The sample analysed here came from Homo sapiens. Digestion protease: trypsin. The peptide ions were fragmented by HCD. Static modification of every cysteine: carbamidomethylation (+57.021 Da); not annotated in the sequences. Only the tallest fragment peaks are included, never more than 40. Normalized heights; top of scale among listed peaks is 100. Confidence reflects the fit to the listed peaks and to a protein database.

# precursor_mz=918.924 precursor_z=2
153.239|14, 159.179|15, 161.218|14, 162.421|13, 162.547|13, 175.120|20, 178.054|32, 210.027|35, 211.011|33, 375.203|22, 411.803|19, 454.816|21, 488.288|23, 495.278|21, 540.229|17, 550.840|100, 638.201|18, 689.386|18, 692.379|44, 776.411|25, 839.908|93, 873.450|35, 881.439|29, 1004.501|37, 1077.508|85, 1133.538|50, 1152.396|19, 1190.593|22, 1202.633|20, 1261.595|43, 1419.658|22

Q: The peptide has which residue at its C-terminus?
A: R, arginine.

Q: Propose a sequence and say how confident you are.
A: ATASSSAQEMEQQLAER, confident, 99%

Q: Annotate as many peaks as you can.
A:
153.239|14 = n/a, 159.179|15 = n/a, 161.218|14 = n/a, 162.421|13 = n/a, 162.547|13 = n/a, 175.120|20 = y(1), 178.054|32 = n/a, 210.027|35 = n/a, 211.011|33 = n/a, 375.203|22 = y(3), 411.803|19 = n/a, 454.816|21 = n/a, 488.288|23 = y(4), 495.278|21 = n/a, 540.229|17 = n/a, 550.840|100 = n/a, 638.201|18 = n/a, 689.386|18 = n/a, 692.379|44 = n/a, 776.411|25 = n/a, 839.908|93 = n/a, 873.450|35 = y(7), 881.439|29 = n/a, 1004.501|37 = y(8), 1077.508|85 = n/a, 1133.538|50 = y(9), 1152.396|19 = n/a, 1190.593|22 = n/a, 1202.633|20 = n/a, 1261.595|43 = y(10), 1419.658|22 = y(12)

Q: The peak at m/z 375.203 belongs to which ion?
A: The signal at m/z 375.203 corresponds to y(3), namely the last 3 residues (AER), charge 1+.

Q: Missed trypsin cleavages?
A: Zero missed sites.

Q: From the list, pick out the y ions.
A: y1, y3, y4, y7, y8, y9, y10 and y12.

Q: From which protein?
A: COP9 signalosome complex subunit 7b (COPS7B, Q9H9Q2), residues 222 to 238.